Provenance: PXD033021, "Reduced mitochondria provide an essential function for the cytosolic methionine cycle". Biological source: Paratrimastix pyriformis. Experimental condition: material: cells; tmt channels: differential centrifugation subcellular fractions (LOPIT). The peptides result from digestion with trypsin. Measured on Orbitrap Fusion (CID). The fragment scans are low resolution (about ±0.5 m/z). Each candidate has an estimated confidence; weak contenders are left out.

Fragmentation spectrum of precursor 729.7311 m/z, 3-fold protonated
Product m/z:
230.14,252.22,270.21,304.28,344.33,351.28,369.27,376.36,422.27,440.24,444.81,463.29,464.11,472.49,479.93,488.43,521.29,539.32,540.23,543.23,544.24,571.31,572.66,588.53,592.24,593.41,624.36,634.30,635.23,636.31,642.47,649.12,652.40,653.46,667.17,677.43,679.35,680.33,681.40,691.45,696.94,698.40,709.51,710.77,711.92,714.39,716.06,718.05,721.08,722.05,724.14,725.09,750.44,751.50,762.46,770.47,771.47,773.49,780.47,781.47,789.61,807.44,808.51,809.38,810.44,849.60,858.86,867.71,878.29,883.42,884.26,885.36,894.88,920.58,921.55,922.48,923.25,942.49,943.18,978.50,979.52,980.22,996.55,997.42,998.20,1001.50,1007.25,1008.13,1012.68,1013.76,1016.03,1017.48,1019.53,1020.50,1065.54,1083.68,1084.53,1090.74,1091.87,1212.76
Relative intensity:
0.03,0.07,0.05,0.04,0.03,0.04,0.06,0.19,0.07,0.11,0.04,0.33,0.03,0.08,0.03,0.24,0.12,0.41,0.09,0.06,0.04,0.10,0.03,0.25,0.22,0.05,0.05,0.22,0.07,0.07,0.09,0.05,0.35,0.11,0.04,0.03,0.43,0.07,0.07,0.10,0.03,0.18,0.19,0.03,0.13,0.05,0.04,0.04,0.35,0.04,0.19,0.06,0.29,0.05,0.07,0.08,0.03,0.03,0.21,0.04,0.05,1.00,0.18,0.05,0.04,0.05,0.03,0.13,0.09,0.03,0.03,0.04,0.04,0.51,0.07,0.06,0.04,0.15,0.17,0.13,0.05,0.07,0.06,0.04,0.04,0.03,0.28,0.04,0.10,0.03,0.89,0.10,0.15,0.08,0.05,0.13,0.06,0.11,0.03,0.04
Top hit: (+229.16)-NGAVAQLEAEGQK(+229.16)EER, probability 99%
Mods: a TMT 6/10/11-plex tag on the N-terminus and a TMT 6/10/11-plex tag on K13
Precursor mass error: +0.8 ppm
Explained intensity: 17%
Bonds covered: 11 of 15
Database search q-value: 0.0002
Taxon: Paratrimastix pyriformis
Neutral mass: 2186.171 Da
What each peak is:
304.28	y2
488.43	y6²⁺
588.53	y8²⁺
709.51	y10²⁺
344.33	b1
571.31	b4
642.47	b5
770.47	b6
883.42	b7
1012.68	b8
1083.68	b9
1212.76	b10
878.29	b13²⁺
942.49	b14²⁺
1007.25	b15²⁺
624.36	b5-H2O
771.47	b6 isotope
1013.76	b8 isotope
1084.53	b9 isotope